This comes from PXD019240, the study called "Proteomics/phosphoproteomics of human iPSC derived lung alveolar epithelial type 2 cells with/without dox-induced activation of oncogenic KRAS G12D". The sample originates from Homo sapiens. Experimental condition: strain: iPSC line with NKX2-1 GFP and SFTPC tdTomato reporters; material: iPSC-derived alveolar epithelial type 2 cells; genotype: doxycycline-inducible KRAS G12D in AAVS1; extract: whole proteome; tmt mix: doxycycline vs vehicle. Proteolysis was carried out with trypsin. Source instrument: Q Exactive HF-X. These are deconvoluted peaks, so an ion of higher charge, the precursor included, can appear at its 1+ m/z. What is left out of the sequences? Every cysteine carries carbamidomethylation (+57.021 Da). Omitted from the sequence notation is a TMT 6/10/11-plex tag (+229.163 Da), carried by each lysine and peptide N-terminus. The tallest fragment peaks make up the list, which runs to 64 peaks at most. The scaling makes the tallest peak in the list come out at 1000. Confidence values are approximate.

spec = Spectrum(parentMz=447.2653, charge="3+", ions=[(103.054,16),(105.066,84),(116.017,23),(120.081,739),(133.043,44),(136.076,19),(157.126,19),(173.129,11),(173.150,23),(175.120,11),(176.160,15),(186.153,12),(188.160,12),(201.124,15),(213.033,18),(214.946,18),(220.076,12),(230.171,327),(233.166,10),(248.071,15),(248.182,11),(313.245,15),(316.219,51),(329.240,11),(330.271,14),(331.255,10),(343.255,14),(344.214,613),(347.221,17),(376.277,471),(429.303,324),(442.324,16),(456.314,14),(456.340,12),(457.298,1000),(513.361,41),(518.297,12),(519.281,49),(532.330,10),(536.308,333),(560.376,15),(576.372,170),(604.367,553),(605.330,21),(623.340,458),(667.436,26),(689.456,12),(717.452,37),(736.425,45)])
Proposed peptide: NLFISCK (99%)
Modifications: only the fixed ones; Molecular formula: C55[13C]8H104N12[15N]2O15S; Error: +0.4 ppm; Intensity explained: 91%; Protein: Lamina-associated polypeptide 2, isoform alpha (TMPO, P42166); Organism: Homo sapiens
Annotated peaks:
| m/z | ion |
|---|---|
| 376.277 | y1 |
| 536.308 | y2 |
| 623.340 | y3 |
| 736.425 | y4 |
| 344.214 | b1 |
| 457.298 | b2 |
| 604.367 | b3 |
| 717.452 | b4 |
| 518.297 | y2-H2O |
| 519.281 | y2-NH3 |
| 605.330 | y3-H2O |
| 316.219 | a1 |
| 429.303 | a2 |
| 576.372 | a3 |
| 689.456 | a4 |
| 173.129 | int. IS-CO |
| 201.124 | int. IS |
| 220.076 | int. SC-CO |
| 248.071 | int. SC |
| 120.081 | imm. F |
| 133.043 | imm. C(cam) |
| 230.171 | intact tag |